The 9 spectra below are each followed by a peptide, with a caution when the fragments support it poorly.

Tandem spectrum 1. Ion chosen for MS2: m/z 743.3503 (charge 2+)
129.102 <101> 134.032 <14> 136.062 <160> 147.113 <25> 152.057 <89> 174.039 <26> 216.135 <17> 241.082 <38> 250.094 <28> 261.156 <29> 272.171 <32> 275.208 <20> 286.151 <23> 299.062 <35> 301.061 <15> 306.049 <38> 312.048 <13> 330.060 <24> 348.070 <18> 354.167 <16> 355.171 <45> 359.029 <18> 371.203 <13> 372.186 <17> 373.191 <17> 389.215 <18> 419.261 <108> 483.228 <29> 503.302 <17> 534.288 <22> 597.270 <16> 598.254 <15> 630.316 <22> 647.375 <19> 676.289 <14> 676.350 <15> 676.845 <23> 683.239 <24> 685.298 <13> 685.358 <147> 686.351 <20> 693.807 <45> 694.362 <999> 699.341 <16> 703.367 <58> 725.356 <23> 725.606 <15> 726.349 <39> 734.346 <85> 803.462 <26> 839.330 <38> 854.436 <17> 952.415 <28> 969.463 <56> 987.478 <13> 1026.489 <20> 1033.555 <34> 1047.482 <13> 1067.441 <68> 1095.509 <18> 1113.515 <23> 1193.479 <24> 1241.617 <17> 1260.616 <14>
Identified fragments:
  147.113 y1
  275.208 y2
  419.261 y4
  534.288 y5
  647.375 y6
  803.462 y8
  1033.555 y10
  286.151 b2
  683.239 b5
  839.330 b7
  952.415 b8
  1067.441 b9
  129.102 y1-H2O
  355.171 b3-H3PO4
  854.436 b8-H3PO4
  969.463 b9-H3PO4
  1026.489 b10-H3PO4
  1113.515 b11-H3PO4
  1193.479 b11-H2O
  1241.617 b12-H3PO4
  694.362 precursor-H3PO4 2+
  734.346 precursor-H2O 2+
  216.135 int. SK
Peptide candidates:
* RES(+79.97)TEGVLDGSKK (0.95)
Elemental formula: C57H101N18O26P
Mass error: -0.8 ppm

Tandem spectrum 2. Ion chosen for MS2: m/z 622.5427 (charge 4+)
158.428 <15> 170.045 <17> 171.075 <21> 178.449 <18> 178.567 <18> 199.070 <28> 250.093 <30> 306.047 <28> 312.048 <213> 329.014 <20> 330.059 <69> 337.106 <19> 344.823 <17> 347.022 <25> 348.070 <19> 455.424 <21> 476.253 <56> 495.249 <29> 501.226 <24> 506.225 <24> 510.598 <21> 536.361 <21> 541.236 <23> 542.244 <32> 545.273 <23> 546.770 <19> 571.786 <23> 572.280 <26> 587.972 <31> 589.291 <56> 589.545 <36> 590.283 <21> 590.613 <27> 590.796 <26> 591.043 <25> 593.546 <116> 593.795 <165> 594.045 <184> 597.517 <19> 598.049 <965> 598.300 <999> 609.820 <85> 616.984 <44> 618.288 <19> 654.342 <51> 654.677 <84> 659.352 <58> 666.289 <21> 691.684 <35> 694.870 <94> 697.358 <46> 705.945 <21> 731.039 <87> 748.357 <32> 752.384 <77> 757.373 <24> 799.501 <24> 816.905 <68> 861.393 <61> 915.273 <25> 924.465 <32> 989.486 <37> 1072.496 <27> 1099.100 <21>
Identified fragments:
  861.393 y7
  989.486 y8
  495.249 y8 2+
  609.820 y10 2+
  659.352 y11 2+
  694.870 y12 2+
  752.384 y13 2+
  816.905 y14 2+
  924.465 y16 2+
  654.342 y17 3+
  697.358 y18 3+
  731.039 y19 3+
  199.070 b2-H3PO4
  542.244 b5-H3PO4
  757.373 b7-H3PO4
  501.226 b9-H3PO4 2+
  598.049 precursor-H3PO4 4+
  618.288 precursor-NH3 4+
  598.300 precursor-H3PO4 4+ M+1
  654.677 y17 3+ M+1
Peptide candidates:
* S(+79.97)ETELSKEDAVTKKDNEEQVK (0.80)
* SET(+79.97)ELSKEDAVTKKDNEEQVK (0.10)
Same sequence; the site is what is uncertain.

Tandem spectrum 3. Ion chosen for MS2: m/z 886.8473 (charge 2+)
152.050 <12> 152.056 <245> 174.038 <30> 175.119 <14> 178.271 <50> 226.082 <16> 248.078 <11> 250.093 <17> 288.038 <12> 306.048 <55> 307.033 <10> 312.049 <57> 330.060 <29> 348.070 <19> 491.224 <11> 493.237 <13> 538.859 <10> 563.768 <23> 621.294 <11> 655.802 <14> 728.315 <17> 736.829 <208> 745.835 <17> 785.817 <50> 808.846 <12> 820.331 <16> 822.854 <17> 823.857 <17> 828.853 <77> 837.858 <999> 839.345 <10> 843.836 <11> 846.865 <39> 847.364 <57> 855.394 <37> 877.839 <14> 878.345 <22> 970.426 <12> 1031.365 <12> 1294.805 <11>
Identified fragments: none
Peptide candidates: none found

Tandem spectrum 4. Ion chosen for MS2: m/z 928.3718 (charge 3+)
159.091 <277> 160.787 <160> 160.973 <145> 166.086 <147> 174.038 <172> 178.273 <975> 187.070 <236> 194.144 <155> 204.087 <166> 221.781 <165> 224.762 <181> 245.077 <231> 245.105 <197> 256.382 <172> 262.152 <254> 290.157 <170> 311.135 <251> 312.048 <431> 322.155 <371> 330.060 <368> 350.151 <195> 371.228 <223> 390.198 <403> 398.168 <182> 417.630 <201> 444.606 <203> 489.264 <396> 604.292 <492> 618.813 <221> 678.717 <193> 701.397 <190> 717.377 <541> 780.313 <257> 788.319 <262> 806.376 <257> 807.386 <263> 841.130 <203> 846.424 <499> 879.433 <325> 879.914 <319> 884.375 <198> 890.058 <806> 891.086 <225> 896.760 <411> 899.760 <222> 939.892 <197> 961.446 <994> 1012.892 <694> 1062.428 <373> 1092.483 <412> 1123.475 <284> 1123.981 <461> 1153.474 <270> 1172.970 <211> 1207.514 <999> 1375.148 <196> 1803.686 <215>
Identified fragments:
  390.198 y3
  489.264 y4
  604.292 y5
  717.377 y6
  846.424 y7
  961.446 y8
  1092.483 y9
  1207.514 y10
  350.151 b2
  806.376 b6
  322.155 a2
  159.091 Imm-W
  807.386 b6 M+1
Peptide candidates:
* WYKDNVGNS(+79.97)SDTEDMDEIDVQDK (0.45)
* WYKDNVGNSS(+79.97)DTEDMDEIDVQDK (0.40)
* WYKDNVGNSSDT(+79.97)EDMDEIDVQDK (0.10)
Same sequence; the site is what is uncertain.

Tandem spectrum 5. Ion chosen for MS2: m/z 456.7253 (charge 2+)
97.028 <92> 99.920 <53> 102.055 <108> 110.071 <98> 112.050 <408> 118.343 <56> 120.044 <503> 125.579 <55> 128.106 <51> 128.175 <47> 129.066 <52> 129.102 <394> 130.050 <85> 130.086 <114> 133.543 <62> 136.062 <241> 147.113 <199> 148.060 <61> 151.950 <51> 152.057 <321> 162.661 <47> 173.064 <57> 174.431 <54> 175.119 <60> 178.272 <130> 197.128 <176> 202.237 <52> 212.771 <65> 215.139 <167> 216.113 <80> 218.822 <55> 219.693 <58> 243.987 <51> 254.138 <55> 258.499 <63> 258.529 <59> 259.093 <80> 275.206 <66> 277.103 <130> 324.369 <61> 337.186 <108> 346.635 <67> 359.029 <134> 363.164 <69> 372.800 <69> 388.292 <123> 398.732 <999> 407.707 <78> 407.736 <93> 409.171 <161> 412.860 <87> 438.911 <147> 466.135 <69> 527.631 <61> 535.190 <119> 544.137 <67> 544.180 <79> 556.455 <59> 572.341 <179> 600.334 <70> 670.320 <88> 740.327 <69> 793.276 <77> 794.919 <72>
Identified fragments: none
Peptide candidates: no confident match

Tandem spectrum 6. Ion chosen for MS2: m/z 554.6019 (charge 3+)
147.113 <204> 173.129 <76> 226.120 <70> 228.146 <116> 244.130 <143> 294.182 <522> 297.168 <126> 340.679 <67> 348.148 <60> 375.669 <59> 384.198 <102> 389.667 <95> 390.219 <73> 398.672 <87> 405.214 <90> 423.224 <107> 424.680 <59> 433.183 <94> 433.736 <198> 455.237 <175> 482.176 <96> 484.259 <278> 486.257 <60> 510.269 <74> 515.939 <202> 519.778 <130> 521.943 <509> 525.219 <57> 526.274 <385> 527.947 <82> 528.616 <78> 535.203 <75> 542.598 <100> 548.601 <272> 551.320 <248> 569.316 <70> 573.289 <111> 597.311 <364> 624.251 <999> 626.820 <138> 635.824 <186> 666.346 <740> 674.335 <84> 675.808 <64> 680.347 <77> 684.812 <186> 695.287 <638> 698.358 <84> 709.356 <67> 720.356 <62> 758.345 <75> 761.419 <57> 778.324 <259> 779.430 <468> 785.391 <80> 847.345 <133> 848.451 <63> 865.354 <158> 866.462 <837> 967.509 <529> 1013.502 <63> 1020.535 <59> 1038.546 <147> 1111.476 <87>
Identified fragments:
  147.113 y1
  294.182 y2
  423.224 y3
  551.320 y4
  666.346 y5
  779.430 y6
  390.219 y6 2+
  866.462 y7
  433.736 y7 2+
  967.509 y8
  484.259 y8 2+
  1038.546 y9
  519.778 y9 2+
  228.146 b2
  482.176 b4
  624.251 b6
  695.287 b7
  348.148 b7 2+
  398.672 b8 2+
  1111.476 b11
  684.812 b13 2+
  758.345 b14 2+
  405.214 y3-H2O
  761.419 y6-H2O
  848.451 y7-H2O
  1020.535 y9-H2O
  297.168 b3-H3PO4
  384.198 b4-H3PO4
  455.237 b5-H3PO4
  535.203 b5-H2O
  526.274 b6-H3PO4
  597.311 b7-H3PO4
  698.358 b8-H3PO4
  778.324 b8-H2O
  389.667 b8-H2O 2+
  785.391 b9-H3PO4
  865.354 b9-H2O
  433.183 b9-H2O 2+
  1013.502 b11-H3PO4
  635.824 b13-H3PO4 2+
  675.808 b13-H2O 2+
  709.356 b14-H3PO4 2+
  521.943 precursor-H3PO4 3+
  548.601 precursor-H2O 3+
  244.130 int. DK
  486.257 int. IDKE
Peptide candidates:
* RAS(+79.97)SAAATSIDKEFK (0.75)
* RASS(+79.97)AAATSIDKEFK (0.20)
Same sequence; the site is what is uncertain.

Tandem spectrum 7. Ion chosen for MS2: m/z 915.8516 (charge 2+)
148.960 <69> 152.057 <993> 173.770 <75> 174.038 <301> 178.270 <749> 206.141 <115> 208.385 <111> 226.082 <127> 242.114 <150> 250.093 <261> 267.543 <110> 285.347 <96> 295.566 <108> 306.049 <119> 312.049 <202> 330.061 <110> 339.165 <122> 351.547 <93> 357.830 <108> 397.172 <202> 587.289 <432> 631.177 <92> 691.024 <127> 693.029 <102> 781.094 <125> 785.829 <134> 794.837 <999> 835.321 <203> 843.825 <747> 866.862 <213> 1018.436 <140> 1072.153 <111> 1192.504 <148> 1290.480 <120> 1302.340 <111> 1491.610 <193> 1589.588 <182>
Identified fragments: none
Peptide candidates: unidentified

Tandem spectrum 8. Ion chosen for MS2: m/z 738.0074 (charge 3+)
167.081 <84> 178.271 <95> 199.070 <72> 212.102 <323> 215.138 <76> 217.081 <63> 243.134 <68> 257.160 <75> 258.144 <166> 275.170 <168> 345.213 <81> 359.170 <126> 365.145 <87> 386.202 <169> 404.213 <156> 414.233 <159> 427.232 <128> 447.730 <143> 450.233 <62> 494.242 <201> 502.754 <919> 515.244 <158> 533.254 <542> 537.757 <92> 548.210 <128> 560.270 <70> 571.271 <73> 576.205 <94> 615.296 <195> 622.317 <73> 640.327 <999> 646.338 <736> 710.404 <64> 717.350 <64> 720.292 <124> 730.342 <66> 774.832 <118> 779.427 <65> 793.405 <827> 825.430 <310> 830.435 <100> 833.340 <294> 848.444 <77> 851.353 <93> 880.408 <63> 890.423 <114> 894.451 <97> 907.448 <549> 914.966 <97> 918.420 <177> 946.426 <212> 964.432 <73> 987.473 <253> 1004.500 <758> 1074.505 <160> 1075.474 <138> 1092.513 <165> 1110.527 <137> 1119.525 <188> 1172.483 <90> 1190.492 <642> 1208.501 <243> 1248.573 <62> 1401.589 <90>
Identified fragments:
  275.170 y2
  404.213 y3
  533.254 y4
  646.338 y5
  793.405 y6
  907.448 y7
  1004.500 y8
  502.754 y8 2+
  1119.525 y9
  560.270 y9 2+
  1248.573 y10
  914.966 y15 2+
  217.081 b2
  851.353 b7
  964.432 b8
  1208.501 b10
  257.160 y2-H2O
  258.144 y2-NH3
  386.202 y3-H2O
  515.244 y4-H2O
  890.423 y7-NH3
  987.473 y8-NH3
  494.242 y8-NH3 2+
  199.070 b2-H2O
  576.205 b5-H2O
  833.340 b7-H2O
  946.426 b8-H2O
  1075.474 b9-H2O
  1110.527 b10-H3PO4
  1190.492 b10-H2O
  1401.589 b12-H2O
  774.832 b13-H2O 2+
  212.102 int. PN
  215.138 int. EL-CO
  243.134 int. EL
  359.170 int. PNF
  710.404 int. PLKELE
  730.342 int. PNFIEE
Peptide candidates:
* ESS(+79.97)PLKELEDPNFIEEQK (0.95)
Elemental formula: C93H147N22O38P
Mass error: +0.9 ppm

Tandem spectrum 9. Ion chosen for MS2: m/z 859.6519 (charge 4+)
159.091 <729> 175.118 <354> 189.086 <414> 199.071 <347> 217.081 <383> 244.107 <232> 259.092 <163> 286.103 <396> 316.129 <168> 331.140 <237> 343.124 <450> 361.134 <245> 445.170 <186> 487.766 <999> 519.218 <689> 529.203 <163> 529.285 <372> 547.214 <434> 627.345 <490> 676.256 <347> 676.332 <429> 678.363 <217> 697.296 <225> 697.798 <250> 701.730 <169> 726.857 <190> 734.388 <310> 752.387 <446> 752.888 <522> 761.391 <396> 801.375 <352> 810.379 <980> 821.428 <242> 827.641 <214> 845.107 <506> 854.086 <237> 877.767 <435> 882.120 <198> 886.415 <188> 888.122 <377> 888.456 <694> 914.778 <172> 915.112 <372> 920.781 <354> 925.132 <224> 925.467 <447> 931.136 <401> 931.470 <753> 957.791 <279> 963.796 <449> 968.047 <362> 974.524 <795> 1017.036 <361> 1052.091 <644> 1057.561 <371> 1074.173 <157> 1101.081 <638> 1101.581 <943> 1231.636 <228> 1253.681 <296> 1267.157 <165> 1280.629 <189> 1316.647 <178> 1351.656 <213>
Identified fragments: none
Peptide candidates: unknown

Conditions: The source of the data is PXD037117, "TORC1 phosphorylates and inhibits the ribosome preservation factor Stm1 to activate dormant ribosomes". Species listed for the study: Saccharomyces cerevisiae and Homo sapiens. The mass spectrometer used for acquisition was Orbitrap Fusion Lumos.